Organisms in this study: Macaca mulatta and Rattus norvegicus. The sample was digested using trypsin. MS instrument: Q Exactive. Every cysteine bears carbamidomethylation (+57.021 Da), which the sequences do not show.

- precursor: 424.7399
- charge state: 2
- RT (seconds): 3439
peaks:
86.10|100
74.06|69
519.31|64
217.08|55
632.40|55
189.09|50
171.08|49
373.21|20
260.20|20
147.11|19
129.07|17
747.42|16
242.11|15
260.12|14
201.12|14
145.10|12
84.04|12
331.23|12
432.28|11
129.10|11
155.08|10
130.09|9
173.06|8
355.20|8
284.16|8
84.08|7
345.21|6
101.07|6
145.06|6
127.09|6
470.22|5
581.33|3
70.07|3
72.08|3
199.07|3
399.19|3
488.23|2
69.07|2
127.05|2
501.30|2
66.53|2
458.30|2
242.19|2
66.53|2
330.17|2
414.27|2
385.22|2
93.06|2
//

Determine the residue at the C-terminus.
Lysine [K].

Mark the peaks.
147.11 is y1 +K | 260.20 is y2 +L | 331.23 is y3 +A | 432.28 is y4 +T | 519.31 is y5 +S | 632.40 is y6 +I | 747.42 is y7 +D | 217.08 is b2 +TD | 330.17 is b3 +I | 129.10 is y1-H2O | 130.09 is y1-NH3 | 242.19 is y2-H2O | 414.27 is y4-H2O | 501.30 is y5-H2O | 199.07 is b2-H2O | 399.19 is b4-H2O | 74.06 is a1 | 189.09 is a2 | 201.12 is internal-IS | 242.11 is internal-STA-H2O | 260.12 is internal-STA | 373.21 is internal-ISTA | 84.08 is imm K-NH3 | 86.10 is imm L/I

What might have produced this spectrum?
TDISTALK, high

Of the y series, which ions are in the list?
y1, y2, y3, y4, y5, y6 and y7.

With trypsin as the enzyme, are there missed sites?
None were missed.